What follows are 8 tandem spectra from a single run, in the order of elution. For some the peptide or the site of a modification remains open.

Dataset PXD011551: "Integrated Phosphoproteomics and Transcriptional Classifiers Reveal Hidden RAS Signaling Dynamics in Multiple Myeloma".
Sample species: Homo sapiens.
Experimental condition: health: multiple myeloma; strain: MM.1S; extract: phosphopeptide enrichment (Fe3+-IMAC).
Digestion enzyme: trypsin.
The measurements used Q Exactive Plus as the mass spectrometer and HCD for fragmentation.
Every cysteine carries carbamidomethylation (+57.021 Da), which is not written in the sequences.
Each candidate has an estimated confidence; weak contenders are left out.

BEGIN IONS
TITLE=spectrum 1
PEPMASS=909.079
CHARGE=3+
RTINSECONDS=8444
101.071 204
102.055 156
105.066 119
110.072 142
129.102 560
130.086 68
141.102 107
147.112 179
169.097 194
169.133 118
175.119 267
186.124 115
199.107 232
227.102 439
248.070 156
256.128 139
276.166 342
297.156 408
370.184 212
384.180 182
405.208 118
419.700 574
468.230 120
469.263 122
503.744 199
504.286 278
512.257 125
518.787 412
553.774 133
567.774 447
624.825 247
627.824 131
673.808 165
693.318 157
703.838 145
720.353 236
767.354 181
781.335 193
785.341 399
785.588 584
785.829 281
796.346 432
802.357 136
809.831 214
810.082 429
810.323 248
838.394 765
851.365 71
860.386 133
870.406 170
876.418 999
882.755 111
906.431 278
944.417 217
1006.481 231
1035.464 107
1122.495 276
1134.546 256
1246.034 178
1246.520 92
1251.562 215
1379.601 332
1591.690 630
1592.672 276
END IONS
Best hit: RRSS(ph)TVAPAQPDGAESEWTDVETR
Conf.: uncertain
Close rivals: RRS(ph)STVAPAQPDGAESEWTDVETR [uncertain]; RRSST(ph)VAPAQPDGAESEWTDVETR [outside chance]
Positional isomers that this scan does not fully resolve.
Annotated peaks, taking the likeliest candidate:
m/z 175.12: y1
m/z 276.17: y2
m/z 405.21: y3
m/z 504.29: y4
m/z 720.35: y6
m/z 906.43: y7
m/z 1035.46: y8
m/z 1122.50: y9
m/z 1251.56: y10
m/z 1379.60: y12
m/z 1591.69: y14
m/z 796.35: y14^2+
m/z 860.39: y15^2+
m/z 944.42: y17^2+
m/z 767.35: b6
m/z 384.18: b6^2+
m/z 838.39: b7
m/z 419.70: b7^2+
m/z 468.23: b8^2+
m/z 1006.48: b9
m/z 503.74: b9^2+
m/z 1134.55: b10
m/z 567.77: b10^2+
m/z 673.81: b12^2+
m/z 802.36: b15^2+
m/z 851.37: y15-H2O^2+
m/z 469.26: b4-H3PO4
m/z 518.79: b10-H3PO4^2+
m/z 624.83: b12-H3PO4^2+
m/z 693.32: b13-H2O^2+
m/z 876.42: precursor-H3PO4^3+
m/z 141.10: int. AP-CO
m/z 169.10: int. AP
m/z 297.16: int. PAQ
m/z 101.07: Q immonium
m/z 102.06: E immonium

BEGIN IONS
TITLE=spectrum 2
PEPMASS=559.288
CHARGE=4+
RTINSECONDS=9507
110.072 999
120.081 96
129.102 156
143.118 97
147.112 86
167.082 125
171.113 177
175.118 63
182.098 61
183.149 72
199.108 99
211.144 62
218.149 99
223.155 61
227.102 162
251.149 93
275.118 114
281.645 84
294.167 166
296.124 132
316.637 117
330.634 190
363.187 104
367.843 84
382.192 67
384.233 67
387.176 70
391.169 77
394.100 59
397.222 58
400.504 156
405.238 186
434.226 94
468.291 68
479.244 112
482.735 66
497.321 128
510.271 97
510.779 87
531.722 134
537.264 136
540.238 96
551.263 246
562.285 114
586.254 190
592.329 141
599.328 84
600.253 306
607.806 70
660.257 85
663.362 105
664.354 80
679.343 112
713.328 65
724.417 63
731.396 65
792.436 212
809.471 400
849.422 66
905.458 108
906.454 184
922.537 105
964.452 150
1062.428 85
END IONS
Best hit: RHS(ph)AQLSSDHIIPLMHLAK
Conf.: secure
Elemental formula: C94H157N30O29PS | Explained intensity: 67% | Cleavages seen: 11 of 18
Annotated peaks:
m/z 147.11: y1
m/z 218.15: y2
m/z 468.29: y4
m/z 599.33: y5
m/z 809.47: y7
m/z 405.24: y7^2+
m/z 922.54: y8
m/z 731.40: y13^2+
m/z 294.17: b2
m/z 660.26: b5
m/z 330.63: b5^2+
m/z 387.18: b6^2+
m/z 1062.43: b9
m/z 531.72: b9^2+
m/z 600.25: b10^2+
m/z 400.50: b10^3+
m/z 713.33: b12^2+
m/z 129.10: y1-H2O
m/z 792.44: y7-NH3
m/z 363.19: b3-H3PO4
m/z 182.10: b3-H3PO4^2+
m/z 434.23: b4-H3PO4
m/z 562.29: b5-H3PO4
m/z 281.65: b5-H3PO4^2+
m/z 849.42: b8-H3PO4
m/z 964.45: b9-H3PO4
m/z 482.74: b9-H3PO4^2+
m/z 551.26: b10-H3PO4^2+
m/z 607.81: b11-H3PO4^2+
m/z 664.35: b12-H3PO4^2+
m/z 183.15: int. IP-CO
m/z 211.14: int. IP
m/z 223.16: int. HI-CO
m/z 251.15: int. HI
m/z 382.19: int. LMH
m/z 479.24: int. PLMH
m/z 592.33: int. PLMHL
m/z 663.36: int. PLMHLA
m/z 110.07: H immonium

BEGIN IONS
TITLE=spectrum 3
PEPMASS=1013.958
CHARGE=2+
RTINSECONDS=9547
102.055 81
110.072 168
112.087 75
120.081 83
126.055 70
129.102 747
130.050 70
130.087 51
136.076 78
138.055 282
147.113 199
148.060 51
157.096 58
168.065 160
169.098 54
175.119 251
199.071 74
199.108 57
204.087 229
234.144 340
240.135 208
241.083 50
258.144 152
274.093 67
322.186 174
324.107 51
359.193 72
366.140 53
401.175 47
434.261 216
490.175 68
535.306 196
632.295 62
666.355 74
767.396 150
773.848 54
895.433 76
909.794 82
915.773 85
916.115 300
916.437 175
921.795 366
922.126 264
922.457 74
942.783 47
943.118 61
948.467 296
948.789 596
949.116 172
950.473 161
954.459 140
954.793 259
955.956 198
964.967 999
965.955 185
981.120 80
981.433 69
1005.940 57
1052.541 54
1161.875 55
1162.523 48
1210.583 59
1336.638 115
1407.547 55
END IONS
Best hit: KETSFGS(ph)SENITMTSLSK
Conf.: uncertain
Close rivals: KETS(ph)FGSSENITMTSLSK [outside chance]; KETSFGSS(ph)ENITMTSLSK [outside chance]
Positional isomers that this scan does not fully resolve.
Annotated peaks, taking the likeliest candidate:
m/z 147.11: y1
m/z 234.14: y2
m/z 434.26: y4
m/z 535.31: y5
m/z 666.36: y6
m/z 767.40: y7
m/z 258.14: b2
m/z 359.19: b3
m/z 129.10: y1-H2O
m/z 130.09: y1-NH3
m/z 1336.64: y13-H3PO4
m/z 240.14: b2-H2O
m/z 1162.52: b11-H3PO4
m/z 964.97: precursor-H3PO4^2+
m/z 102.06: E immonium
m/z 120.08: F immonium

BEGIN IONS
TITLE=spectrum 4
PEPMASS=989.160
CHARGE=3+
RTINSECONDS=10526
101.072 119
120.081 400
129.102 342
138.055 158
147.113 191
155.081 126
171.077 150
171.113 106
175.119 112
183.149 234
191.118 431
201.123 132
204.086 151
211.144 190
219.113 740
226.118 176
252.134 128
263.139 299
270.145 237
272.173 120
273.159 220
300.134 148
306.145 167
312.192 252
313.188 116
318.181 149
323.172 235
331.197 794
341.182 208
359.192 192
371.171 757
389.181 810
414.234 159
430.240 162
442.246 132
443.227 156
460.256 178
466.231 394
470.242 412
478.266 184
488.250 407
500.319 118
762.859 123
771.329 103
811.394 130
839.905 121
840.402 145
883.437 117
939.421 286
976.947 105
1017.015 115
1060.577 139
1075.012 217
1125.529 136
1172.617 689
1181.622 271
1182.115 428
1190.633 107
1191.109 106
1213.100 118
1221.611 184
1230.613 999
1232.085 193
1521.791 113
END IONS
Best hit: AFSTVPLTPVPRPSDSVSSTPAATST(ph)PSK
Conf.: favoured
Close rivals: AFSTVPLTPVPRPSDSVSSTPAATS(ph)TPSK [outside chance]; AFSTVPLTPVPRPSDSVSSTPAAT(ph)STPSK [outside chance]
Positional isomers that this scan does not fully resolve.
Annotated peaks, taking the likeliest candidate:
m/z 147.11: y1
m/z 331.20: y3
m/z 771.33: y7
m/z 939.42: y9
m/z 976.95: y19^2+
m/z 1075.01: y21^2+
m/z 1125.53: y22^2+
m/z 1230.61: y24^2+
m/z 219.11: b2
m/z 306.15: b3
m/z 129.10: y1-H2O
m/z 313.19: y3-H2O
m/z 414.23: y4-H3PO4
m/z 1181.62: y24-H3PO4^2+
m/z 389.18: b4-H2O
m/z 488.25: b5-H2O
m/z 191.12: a2
m/z 183.15: int. PL-CO
m/z 201.12: int. TV
m/z 211.14: int. PL
m/z 252.13: int. TPA-H2O
m/z 270.15: int. TPA
m/z 312.19: int. PLT
m/z 341.18: int. TPAA
m/z 120.08: F immonium
m/z 1182.12: y24-H3PO4^2+ 13C

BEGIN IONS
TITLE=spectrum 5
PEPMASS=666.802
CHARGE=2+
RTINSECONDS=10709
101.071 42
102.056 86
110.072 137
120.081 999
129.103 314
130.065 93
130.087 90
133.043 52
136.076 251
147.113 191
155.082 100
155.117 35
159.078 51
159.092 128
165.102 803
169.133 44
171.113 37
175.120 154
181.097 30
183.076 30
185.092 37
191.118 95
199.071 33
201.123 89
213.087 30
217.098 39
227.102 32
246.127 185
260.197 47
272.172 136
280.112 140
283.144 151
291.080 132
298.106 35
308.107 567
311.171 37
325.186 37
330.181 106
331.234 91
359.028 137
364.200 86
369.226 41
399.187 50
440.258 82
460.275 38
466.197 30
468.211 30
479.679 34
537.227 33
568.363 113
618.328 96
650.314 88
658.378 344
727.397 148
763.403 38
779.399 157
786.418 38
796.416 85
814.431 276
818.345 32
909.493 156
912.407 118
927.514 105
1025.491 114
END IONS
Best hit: FCLSS(ph)PTEALK
Conf.: secure
Elemental formula: C55H90N13O21PS | Explained intensity: 48% | Cleavages seen: 7 of 10
Annotated peaks:
m/z 147.11: y1
m/z 260.20: y2
m/z 331.23: y3
m/z 460.28: y4
m/z 658.38: y6
m/z 912.41: y8
m/z 1025.49: y9
m/z 308.11: b2
m/z 129.10: y1-H2O
m/z 130.09: y1-NH3
m/z 727.40: y7-H3PO4
m/z 364.20: y7-H3PO4^2+
m/z 814.43: y8-H3PO4
m/z 927.51: y9-H3PO4
m/z 280.11: a2
m/z 201.12: int. LS
m/z 399.19: int. PTEA
m/z 102.06: E immonium
m/z 120.08: F immonium
m/z 133.04: C(cam) immonium

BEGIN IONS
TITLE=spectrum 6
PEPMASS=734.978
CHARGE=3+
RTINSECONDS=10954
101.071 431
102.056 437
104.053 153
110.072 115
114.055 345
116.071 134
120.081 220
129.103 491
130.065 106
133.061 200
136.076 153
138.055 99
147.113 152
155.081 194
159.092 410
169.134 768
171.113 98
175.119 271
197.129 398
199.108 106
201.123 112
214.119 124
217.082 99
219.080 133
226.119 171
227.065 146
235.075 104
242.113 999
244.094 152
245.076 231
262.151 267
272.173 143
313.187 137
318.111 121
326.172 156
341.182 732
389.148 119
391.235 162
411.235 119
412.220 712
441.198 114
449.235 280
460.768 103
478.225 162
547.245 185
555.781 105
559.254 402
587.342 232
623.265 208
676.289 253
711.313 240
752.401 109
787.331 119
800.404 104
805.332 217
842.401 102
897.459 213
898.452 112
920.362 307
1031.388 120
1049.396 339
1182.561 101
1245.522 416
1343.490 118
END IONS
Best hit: (ac)-AQVAM(ox)STLPVEDEES(ph)SESR
Conf.: probable
Elemental formula: C85H140N23O41PS | Explained intensity: 64% | Cleavages seen: 9 of 18
Annotated peaks:
m/z 175.12: y1
m/z 262.15: y2
m/z 478.23: y4
m/z 1343.49: y11
m/z 114.06: b1
m/z 242.11: b2
m/z 341.18: b3
m/z 412.22: b4
m/z 559.25: b5
m/z 547.25: y5-H3PO4
m/z 676.29: y6-H3PO4
m/z 805.33: y7-H3PO4
m/z 920.36: y8-H3PO4
m/z 1049.40: y9-H3PO4
m/z 1245.52: y11-H3PO4
m/z 623.27: y11-H3PO4^2+
m/z 842.40: b8-H2O
m/z 214.12: a2
m/z 313.19: a3
m/z 169.13: int. PV-CO
m/z 171.11: int. VA
m/z 197.13: int. PV
m/z 217.08: int. SE
m/z 219.08: int. AM(ox)
m/z 227.07: int. ED-H2O
m/z 235.08: int. M(ox)S
m/z 245.08: int. ED
m/z 326.17: int. PVE
m/z 441.20: int. PVED
m/z 101.07: Q immonium
m/z 102.06: E immonium
m/z 104.05: M immonium

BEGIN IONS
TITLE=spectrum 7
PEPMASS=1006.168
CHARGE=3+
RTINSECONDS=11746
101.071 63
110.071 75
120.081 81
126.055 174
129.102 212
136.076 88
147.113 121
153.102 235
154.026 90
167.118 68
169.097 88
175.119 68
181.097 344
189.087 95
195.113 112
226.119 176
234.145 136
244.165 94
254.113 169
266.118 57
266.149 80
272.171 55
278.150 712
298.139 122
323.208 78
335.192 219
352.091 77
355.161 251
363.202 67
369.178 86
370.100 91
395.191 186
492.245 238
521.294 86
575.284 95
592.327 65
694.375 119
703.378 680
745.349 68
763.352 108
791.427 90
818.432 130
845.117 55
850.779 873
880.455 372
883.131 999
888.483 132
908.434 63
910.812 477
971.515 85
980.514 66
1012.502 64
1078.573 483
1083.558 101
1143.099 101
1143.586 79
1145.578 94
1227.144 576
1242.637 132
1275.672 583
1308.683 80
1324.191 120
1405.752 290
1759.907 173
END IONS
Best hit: STT(ph)PPPAEPVSLPQEPPKAFSWASVTSK
Conf.: favoured
Close rivals: S(ph)TTPPPAEPVSLPQEPPKAFSWASVTSK [outside chance]
Positional isomers that this scan does not fully resolve.
Annotated peaks, taking the likeliest candidate:
m/z 147.11: y1
m/z 234.15: y2
m/z 335.19: y3
m/z 521.29: y5
m/z 592.33: y6
m/z 1012.50: y9
m/z 1083.56: y10
m/z 1308.68: y12
m/z 1405.75: y13
m/z 703.38: y13^2+
m/z 1759.91: y16
m/z 880.46: y16^2+
m/z 980.51: y18^2+
m/z 1078.57: y20^2+
m/z 1143.10: y21^2+
m/z 1227.14: y23^2+
m/z 1275.67: y24^2+
m/z 1324.19: y25^2+
m/z 883.13: y25^3+
m/z 189.09: b2
m/z 370.10: b3
m/z 129.10: y1-H2O
m/z 694.38: y13-H2O^2+
m/z 971.52: y18-H2O^2+
m/z 352.09: b3-H2O
m/z 369.18: b4-H3PO4
m/z 763.35: b8-H3PO4
m/z 167.12: int. PP-CO
m/z 169.10: int. PA
m/z 195.11: int. PP
m/z 226.12: int. PQ
m/z 266.15: int. PPA
m/z 298.14: int. PAE
m/z 323.21: int. PPK
m/z 355.16: int. PQE
m/z 363.20: int. PPPA
m/z 395.19: int. PPAE
m/z 492.25: int. PPPAE
m/z 101.07: Q immonium
m/z 120.08: F immonium

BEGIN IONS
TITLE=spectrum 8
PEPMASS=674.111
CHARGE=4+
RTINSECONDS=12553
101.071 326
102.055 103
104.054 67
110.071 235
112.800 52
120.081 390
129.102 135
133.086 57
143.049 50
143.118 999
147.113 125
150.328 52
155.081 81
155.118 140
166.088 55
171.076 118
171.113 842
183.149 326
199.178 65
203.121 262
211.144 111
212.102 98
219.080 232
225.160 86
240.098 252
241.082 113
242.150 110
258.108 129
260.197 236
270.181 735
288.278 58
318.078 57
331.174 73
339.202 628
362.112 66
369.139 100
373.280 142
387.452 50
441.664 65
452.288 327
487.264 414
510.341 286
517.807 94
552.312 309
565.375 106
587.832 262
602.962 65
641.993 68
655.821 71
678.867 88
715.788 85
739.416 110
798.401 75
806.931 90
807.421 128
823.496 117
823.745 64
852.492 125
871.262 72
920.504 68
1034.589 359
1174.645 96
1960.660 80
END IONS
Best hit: AVVMPLQLIQEQAAS(ph)PNAEIHILK
Conf.: secure
Elemental formula: C117H198N31O37PS | Explained intensity: 68% | Cleavages seen: 10 of 23
Annotated peaks:
m/z 147.11: y1
m/z 260.20: y2
m/z 373.28: y3
m/z 510.34: y4
m/z 823.50: y7
m/z 1034.59: y9
m/z 517.81: y9^2+
m/z 171.11: b2
m/z 270.18: b3
m/z 739.42: b7
m/z 852.49: b8
m/z 129.10: y1-H2O
m/z 552.31: y10-H3PO4^2+
m/z 1174.65: y11-H3PO4
m/z 587.83: y11-H3PO4^2+
m/z 143.12: a2
m/z 183.15: int. PL-CO
m/z 211.14: int. PL
m/z 212.10: int. PN
m/z 240.10: int. QE-H2O
m/z 242.15: int. LQ
m/z 258.11: int. QE
m/z 339.20: int. PLQ
m/z 452.29: int. PLQL
m/z 101.07: Q immonium
m/z 102.06: E immonium
m/z 104.05: M immonium
m/z 110.07: H immonium